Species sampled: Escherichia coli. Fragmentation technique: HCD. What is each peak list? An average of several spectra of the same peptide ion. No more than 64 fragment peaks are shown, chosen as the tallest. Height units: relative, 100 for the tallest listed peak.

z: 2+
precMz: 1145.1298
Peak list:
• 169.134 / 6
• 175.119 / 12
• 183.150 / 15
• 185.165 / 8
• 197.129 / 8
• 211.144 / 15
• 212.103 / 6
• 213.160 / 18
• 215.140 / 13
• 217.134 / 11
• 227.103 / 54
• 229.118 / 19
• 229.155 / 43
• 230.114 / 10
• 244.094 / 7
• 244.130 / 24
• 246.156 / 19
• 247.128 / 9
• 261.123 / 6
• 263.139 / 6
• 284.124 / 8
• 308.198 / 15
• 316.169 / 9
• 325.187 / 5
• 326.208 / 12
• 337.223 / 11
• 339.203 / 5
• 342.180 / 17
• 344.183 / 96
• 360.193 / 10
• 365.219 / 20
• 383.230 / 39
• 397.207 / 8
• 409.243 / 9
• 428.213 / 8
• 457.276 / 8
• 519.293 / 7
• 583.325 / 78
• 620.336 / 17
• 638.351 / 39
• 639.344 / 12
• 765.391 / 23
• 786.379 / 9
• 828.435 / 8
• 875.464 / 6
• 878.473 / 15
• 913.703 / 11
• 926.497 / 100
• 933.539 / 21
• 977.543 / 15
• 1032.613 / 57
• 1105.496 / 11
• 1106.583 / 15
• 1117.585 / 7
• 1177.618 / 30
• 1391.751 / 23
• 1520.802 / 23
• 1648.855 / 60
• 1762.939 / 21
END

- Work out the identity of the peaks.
  y2 246.156
y7 765.391
y8 878.473
y9 977.543
y10 1106.583
y11 1177.618
y13 1391.751
y14 1520.802
y16 1648.855
b2 213.160
a2 185.165
int. MLA 316.169
int. ETL 344.183

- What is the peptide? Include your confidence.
  LVMLALGAETLAEVIAFSVDRA (prob. 99%)

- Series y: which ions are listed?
  y2, y7, y8, y9, y10, y11, y13, y14 and y16.

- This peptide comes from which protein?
  Elongation factor P--(R)-beta-lysine ligase (epmA, P0A8N7), residues 304 to 325.